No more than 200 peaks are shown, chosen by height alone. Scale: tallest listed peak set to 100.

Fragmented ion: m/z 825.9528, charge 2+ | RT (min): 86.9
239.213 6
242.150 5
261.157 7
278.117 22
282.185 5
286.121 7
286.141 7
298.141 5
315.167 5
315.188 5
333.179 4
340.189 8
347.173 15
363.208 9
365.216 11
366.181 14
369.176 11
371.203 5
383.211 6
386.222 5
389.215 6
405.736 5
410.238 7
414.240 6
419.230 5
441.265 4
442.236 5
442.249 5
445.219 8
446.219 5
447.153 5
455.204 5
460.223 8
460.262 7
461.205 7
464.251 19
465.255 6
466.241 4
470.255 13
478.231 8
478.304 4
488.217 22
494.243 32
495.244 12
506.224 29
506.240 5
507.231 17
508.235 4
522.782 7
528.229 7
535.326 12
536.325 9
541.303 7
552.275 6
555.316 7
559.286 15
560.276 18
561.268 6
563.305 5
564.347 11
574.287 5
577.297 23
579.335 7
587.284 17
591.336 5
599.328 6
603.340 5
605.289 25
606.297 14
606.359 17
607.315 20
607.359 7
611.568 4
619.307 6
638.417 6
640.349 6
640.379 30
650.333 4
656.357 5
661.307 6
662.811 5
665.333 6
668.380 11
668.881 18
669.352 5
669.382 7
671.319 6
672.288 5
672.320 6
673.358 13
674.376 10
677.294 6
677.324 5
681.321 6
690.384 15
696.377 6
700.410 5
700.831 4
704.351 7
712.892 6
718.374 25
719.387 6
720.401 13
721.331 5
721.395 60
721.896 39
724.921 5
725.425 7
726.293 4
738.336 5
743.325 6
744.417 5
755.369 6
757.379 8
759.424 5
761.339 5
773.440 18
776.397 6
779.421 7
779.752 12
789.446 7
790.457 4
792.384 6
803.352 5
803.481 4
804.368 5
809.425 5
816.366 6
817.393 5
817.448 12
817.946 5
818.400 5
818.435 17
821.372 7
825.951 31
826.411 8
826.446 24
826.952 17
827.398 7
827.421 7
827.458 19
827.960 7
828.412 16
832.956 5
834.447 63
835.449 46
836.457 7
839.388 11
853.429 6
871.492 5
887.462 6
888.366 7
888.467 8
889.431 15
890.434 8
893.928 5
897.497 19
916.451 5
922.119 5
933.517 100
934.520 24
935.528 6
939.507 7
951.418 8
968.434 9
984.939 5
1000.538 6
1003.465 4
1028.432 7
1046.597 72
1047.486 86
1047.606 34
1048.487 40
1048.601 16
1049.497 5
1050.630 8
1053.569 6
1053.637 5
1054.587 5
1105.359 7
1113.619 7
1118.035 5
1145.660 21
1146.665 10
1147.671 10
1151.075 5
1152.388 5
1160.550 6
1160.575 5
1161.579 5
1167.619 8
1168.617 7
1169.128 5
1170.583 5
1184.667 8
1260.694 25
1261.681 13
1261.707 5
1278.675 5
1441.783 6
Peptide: YGGLDVLVNNAGIAFK
Conf.: 0.99
Molecular formula: C76H119N19O22
Calculated mass: 1649.8777 Da
Share of listed intensity explained: 38%
Backbone bonds with an ion: 12 of 15
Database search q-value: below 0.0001
Observed mass: 1649.891 Da
Peptide ends: one end was not made by the enzyme
Order not fixed by the main ion series: A14-K16
Peak annotations:
- 242.150: int(AGI)
- 278.117: b3
- 286.141: int(GLD)
- 365.216: y3
- 389.215: int(GIAF)
- 478.231: a5
- 478.304: y4
- 488.217: b5-H2O
- 506.224: b5
- 507.231: b5 isotope
- 508.235: b5 2nd isotope
- 535.326: y5
- 577.297: a6
- 587.284: b6-H2O
- 605.289: b6
- 606.297: b6 isotope
- 606.359: y6
- 607.359: y6 isotope
- 690.384: a7
- 718.374: b7
- 720.401: y7
- 744.417: y15^2
- 789.446: a8
- 817.448: b8
- 825.951: p^2
- 826.446: p^2 isotope
- 826.952: p^2 2nd isotope
- 827.458: p^2 3rd isotope
- 834.447: y8
- 835.449: y8 isotope
- 836.457: y8 2nd isotope
- 933.517: y9
- 934.520: y9 isotope
- 935.528: y9 2nd isotope
- 1046.597: y10
- 1047.606: y10 isotope
- 1048.601: y10 2nd isotope
- 1145.660: y11
- 1146.665: y11 isotope
- 1147.671: y11 2nd isotope
- 1260.694: y12
- 1261.707: y12 isotope

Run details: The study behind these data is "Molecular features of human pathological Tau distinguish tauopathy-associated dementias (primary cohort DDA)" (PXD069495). Material from Homo sapiens was analysed. The sample: material: cerebral cortex; clinical group: Alzheimer disease; extract: sarkosyl-insoluble fraction. The protease used was trypsin. Spectra were acquired on timsTOF Pro.